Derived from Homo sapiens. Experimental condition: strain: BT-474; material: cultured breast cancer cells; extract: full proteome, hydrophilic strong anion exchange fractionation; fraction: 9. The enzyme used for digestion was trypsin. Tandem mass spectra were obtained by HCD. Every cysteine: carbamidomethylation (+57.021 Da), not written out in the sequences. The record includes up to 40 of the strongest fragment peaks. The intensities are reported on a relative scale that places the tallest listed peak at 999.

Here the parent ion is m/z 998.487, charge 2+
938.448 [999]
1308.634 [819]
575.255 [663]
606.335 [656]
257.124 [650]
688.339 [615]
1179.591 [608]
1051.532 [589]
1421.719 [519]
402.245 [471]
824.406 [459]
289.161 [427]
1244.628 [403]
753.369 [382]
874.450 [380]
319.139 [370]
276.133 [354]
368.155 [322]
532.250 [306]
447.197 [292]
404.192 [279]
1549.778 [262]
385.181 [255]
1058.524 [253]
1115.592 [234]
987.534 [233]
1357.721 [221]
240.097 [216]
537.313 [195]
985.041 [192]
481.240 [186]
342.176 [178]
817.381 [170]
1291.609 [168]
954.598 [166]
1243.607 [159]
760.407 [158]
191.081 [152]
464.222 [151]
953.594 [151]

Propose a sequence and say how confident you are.
1) [+43.0058]-FQQQLEQLNSMGFINR (secure)

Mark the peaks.
- 289.161: y2+
- 402.245: y3+
- 606.335: y5+
- 824.406: y7+
- 938.448: y8+
- 1051.532: y9+
- 1179.591: y10+
- 1308.634: y11+
- 1421.719: y12+
- 1549.778: y13+
- 191.081: b1+
- 319.139: b2+
- 447.197: b3+
- 575.255: b4+
- 688.339: b5+
- 817.381: b6+
- 1058.524: b8+
- 1291.609: y11-NH3+
- 257.124: int(QQ)
- 385.181: int(QQQ)

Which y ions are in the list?
y2, y3, y5, y7, y8, y9, y10, y11, y12 and y13.

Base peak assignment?
The peak at m/z 938.448 is y8+: the last 8 residues (NSMGFINR), charge 1+.